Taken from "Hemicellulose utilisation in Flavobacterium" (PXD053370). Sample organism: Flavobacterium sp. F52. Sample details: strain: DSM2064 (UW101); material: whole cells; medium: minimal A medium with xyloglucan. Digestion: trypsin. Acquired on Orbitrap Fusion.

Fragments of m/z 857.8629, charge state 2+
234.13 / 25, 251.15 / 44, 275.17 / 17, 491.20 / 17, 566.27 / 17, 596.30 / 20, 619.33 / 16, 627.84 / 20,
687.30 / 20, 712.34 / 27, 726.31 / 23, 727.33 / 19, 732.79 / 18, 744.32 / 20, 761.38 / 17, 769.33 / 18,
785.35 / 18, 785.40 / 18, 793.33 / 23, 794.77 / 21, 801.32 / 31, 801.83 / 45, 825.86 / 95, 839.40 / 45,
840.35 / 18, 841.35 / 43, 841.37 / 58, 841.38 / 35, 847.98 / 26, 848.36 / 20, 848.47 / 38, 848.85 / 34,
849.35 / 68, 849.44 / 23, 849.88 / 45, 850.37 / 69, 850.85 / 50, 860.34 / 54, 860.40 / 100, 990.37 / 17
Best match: LHNMQTMDSM[+15.9949]AEYK
Confidence in the match: favoured, 75%
Not ruled out: LHNM[+15.9949]QTMDSMAEYK, outside chance, 10%; LHNMQTM[+15.9949]DSMAEYK, outside chance, 5%
The fragments leave the site open.
Assigned peaks (top candidate): 825.86 = parent-CH4SO(2+), 849.35 = parent-NH3(2+), 801.83 = y13(2+) M+1, 251.15 = b2, 841.35 = y7-H2O, 848.85 = parent-H2O(2+), 801.32 = y13(2+), 726.31 = y6-H2O, 744.32 = y6, 769.33 = y13-CH4SO(2+), 732.79 = y12(2+), 990.37 = y8